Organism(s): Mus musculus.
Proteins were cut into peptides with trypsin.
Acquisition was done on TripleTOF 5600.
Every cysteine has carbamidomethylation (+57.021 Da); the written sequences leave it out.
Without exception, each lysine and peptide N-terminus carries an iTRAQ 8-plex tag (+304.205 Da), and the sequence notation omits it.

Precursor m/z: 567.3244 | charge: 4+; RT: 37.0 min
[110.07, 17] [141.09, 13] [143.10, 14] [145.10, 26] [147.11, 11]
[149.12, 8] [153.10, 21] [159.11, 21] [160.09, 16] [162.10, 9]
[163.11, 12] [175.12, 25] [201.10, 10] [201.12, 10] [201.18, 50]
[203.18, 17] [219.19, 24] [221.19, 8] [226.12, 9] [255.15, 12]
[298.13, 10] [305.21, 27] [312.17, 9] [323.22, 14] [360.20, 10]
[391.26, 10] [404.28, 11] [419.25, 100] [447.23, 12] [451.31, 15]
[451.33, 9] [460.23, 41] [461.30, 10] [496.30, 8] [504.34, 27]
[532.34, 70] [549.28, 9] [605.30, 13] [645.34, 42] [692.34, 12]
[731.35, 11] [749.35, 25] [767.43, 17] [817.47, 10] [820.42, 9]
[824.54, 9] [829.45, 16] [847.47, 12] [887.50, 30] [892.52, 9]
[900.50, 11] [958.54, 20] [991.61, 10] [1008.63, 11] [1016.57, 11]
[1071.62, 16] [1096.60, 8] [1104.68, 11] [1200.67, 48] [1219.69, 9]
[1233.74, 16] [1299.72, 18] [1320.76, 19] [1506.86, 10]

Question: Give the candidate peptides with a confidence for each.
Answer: NLPMSVTDIVKPGMR
Reliability: high, 99%

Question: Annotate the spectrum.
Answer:
175.12: y1
460.23: y4
892.52: y5
991.61: y6
496.30: y6++
1104.68: y7
1320.76: y9
1506.86: y11
419.25: b1
532.34: b2
847.47: b5
829.45: b5-H2O
391.26: a1
504.34: a2
305.21: tag ion

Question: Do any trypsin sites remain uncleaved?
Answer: None present.